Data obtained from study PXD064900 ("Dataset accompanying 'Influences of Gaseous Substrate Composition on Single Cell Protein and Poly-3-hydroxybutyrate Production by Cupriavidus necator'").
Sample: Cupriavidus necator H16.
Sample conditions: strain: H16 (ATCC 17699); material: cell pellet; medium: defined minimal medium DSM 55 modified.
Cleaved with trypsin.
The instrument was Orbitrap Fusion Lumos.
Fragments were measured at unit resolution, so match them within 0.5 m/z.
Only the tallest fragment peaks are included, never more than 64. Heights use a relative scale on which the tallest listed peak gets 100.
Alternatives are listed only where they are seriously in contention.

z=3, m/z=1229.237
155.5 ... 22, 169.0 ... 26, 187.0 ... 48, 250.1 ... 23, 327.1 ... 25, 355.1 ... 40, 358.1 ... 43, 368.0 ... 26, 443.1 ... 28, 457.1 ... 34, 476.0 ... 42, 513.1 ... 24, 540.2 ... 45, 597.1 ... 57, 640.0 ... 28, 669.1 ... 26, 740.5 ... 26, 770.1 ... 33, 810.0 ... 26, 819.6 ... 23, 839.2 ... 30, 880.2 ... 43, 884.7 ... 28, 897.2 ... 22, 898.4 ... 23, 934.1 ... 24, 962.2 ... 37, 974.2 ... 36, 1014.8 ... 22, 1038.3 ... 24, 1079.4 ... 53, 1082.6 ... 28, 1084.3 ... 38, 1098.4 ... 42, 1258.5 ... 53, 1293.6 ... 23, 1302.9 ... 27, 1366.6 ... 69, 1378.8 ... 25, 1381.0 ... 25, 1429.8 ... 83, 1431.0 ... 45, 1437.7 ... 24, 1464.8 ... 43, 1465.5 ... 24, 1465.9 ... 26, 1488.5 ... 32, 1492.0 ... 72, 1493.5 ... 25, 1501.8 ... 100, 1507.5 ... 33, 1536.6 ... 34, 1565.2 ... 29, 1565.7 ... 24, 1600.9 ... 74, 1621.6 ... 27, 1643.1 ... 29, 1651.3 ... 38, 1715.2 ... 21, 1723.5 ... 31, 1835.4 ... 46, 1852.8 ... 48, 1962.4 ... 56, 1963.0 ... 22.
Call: AGEGATAGAAAGAGAAGGQQAQPQDDNVVDAEFKEVNDK 0.60
Observed mass: 3684.689 Da
Peak labels:
155.5 ... 22 (n/a), 169.0 ... 26 (n/a), 187.0 ... 48 (n/a), 250.1 ... 23 (n/a), 327.1 ... 25 (n/a), 355.1 ... 40 (n/a), 358.1 ... 43 (n/a), 368.0 ... 26 (n/a), 443.1 ... 28 (n/a), 457.1 ... 34 (n/a), 476.0 ... 42 (n/a), 513.1 ... 24 (n/a), 540.2 ... 45 (b7-18 or y9^2), 597.1 ... 57 (n/a), 640.0 ... 28 (n/a), 669.1 ... 26 (n/a), 740.5 ... 26 (n/a), 770.1 ... 33 (n/a), 810.0 ... 26 (n/a), 819.6 ... 23 (n/a), 839.2 ... 30 (n/a), 880.2 ... 43 (n/a), 884.7 ... 28 (n/a), 897.2 ... 22 (n/a), 898.4 ... 23 (n/a), 934.1 ... 24 (n/a), 962.2 ... 37 (n/a), 974.2 ... 36 (n/a), 1014.8 ... 22 (n/a), 1038.3 ... 24 (n/a), 1079.4 ... 53 (y9), 1082.6 ... 28 (n/a), 1084.3 ... 38 (b15), 1098.4 ... 42 (n/a), 1258.5 ... 53 (n/a), 1293.6 ... 23 (y11), 1302.9 ... 27 (n/a), 1366.6 ... 69 (n/a), 1378.8 ... 25 (n/a), 1381.0 ... 25 (n/a), 1429.8 ... 83 (y28^2), 1431.0 ... 45 (n/a), 1437.7 ... 24 (n/a), 1464.8 ... 43 (n/a), 1465.5 ... 24 (y29^2), 1465.9 ... 26 (n/a), 1488.5 ... 32 (n/a), 1492.0 ... 72 (n/a), 1493.5 ... 25 (n/a), 1501.8 ... 100 (n/a), 1507.5 ... 33 (n/a), 1536.6 ... 34 (y31^2), 1565.2 ... 29 (y32^2), 1565.7 ... 24 (n/a), 1600.9 ... 74 (n/a), 1621.6 ... 27 (y14), 1643.1 ... 29 (n/a), 1651.3 ... 38 (n/a), 1715.2 ... 21 (y36^2), 1723.5 ... 31 (n/a), 1835.4 ... 46 (n/a), 1852.8 ... 48 (n/a), 1962.4 ... 56 (n/a), 1963.0 ... 22 (n/a).